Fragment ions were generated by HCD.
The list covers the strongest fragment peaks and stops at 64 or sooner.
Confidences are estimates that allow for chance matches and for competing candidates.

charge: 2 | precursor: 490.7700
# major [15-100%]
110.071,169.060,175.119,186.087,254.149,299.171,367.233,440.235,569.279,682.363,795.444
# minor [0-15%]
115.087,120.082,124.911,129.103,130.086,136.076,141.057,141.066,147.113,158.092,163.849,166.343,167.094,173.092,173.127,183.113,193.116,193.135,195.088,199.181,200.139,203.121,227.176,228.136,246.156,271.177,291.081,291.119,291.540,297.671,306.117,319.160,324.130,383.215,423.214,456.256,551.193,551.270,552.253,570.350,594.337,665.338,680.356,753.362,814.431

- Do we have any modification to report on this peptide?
  No reportable modification.

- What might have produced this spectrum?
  {"ANLLEGHAR": "90%"}

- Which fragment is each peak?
  H immonium	110.071
a2	158.092
internal-GH-CO	167.094
b2-NH3	169.060
y1	175.119
b2	186.087
internal-GH	195.088
internal-LL-CO	199.181
internal-NL-CO	200.139
internal-LL	227.176
internal-NL	228.136
y2	246.156
a3	271.177
b3	299.171
internal-EGH	324.130
y3	383.215
y4-NH3	423.214
y4	440.235
y5-H2O	551.270
y5-NH3	552.253
y5	569.279
y6-NH3	665.338
y6	682.363
y7	795.444